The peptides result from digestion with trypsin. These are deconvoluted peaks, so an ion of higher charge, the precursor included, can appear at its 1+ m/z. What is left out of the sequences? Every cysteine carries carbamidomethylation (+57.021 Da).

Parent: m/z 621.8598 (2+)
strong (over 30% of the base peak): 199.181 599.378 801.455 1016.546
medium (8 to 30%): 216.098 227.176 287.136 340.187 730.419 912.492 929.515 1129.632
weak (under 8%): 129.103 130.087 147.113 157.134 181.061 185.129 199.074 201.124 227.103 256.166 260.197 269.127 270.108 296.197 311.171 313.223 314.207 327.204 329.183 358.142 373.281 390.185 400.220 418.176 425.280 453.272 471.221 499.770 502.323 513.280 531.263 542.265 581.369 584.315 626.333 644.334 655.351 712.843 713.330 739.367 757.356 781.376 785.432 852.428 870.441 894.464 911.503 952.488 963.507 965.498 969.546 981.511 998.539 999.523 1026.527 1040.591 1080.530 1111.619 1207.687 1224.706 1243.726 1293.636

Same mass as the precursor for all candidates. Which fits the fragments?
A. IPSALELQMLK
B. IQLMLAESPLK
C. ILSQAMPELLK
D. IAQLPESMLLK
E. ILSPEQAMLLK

ILSQAMPELLK, option C.

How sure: 0.99
Identified fragments: y1-H2O (129.10), y1-NH3 (130.09), y1 (147.11), a2 (199.18), int LS (201.12), int SQ (216.10), int PE (227.10), b2 (227.18), y2 (260.20), int SQA-H2O (269.13), int SQA (287.14), b3-H2O (296.20), int LSQ-H2O (311.17), b3 (314.21), int LSQ (329.18), int PEL (340.19), int MPE (358.14), y3 (373.28), int LSQA (400.22), int SQAM (418.18), int PELL (453.27), y9-H2O++ (499.77), y4 (502.32), y5-H2O (581.37), y5 (599.38), b6-H2O (626.33), y6 (730.42), y7 (801.46), b8-H2O (852.43), b8 (870.44), y8-H2O (911.50), y8-NH3 (912.49), y8 (929.52), y9-H2O (998.54), y9-NH3 (999.52), y9 (1016.55), y10-H2O (1111.62), y10 (1129.63)